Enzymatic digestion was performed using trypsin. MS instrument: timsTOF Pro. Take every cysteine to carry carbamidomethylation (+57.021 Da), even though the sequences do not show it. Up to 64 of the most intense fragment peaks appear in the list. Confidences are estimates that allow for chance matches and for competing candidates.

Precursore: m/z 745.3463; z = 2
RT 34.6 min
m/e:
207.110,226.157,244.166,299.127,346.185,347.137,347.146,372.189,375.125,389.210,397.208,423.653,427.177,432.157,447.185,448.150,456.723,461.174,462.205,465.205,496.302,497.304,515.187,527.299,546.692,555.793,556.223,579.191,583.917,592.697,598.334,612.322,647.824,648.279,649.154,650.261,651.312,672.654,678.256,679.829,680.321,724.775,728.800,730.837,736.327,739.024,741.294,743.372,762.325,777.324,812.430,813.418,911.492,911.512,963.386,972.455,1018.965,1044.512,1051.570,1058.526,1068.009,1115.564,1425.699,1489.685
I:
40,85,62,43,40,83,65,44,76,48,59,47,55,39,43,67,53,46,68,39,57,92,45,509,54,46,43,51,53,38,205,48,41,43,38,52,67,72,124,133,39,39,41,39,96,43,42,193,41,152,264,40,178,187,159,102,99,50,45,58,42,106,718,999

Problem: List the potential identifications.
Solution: MGGEGM(+15.99)VVDAPWPK
Confidence: confident

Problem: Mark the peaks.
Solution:
244.166: y2
527.299: y4
598.334: y5
812.430: y7
911.492: y8
1058.526: y9
1115.564: y10
651.312: y12^2
679.829: y13^2
432.157: b5
579.191: b6
678.256: b7
777.324: b8
963.386: b10
226.157: y2-18
647.824: y13-64^2
650.261: a7
736.327: parent-18^2
1489.685: parent

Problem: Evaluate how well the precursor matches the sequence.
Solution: The calculated m/z is 745.3443, so the error is +2.6 ppm.

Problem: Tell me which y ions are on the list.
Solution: y2, y4, y5, y7, y8, y9, y10, y12 and y13.